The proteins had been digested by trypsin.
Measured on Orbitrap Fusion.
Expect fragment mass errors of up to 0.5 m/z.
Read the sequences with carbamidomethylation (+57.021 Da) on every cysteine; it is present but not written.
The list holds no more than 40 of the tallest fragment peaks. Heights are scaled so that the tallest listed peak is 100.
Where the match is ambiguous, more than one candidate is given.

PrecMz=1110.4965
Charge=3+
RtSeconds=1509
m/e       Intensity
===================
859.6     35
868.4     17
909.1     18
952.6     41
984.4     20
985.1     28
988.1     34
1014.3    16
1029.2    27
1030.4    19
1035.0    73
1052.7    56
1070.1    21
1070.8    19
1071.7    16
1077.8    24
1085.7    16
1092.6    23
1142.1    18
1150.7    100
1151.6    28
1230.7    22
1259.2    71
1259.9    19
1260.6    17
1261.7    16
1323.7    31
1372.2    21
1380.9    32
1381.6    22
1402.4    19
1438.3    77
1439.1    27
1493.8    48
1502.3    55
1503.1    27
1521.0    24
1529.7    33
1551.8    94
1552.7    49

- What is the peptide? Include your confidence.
  VQVQDNEGCPVEASVKDNGNGTYSCSYVPR
Estimated confidence: almost certain
Other contenders: none

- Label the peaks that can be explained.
  859.6 = y15(2+), 868.4 = y7, 909.1 = y16(2+), 952.6 = y17(2+), 988.1 = y18(2+), 1014.3 = b19(2+) or y8-NH3, 1035.0 = y28(3+), 1052.7 = y19(2+), 1077.8 = y29(3+), 1150.7 = y21(2+), 1230.7 = y22(2+), 1259.2 = y23(2+), 1323.7 = y24(2+), 1380.9 = y25(2+), 1438.3 = y26(2+), 1502.3 = y27(2+), 1529.7 = b28(2+), 1551.8 = y28(2+)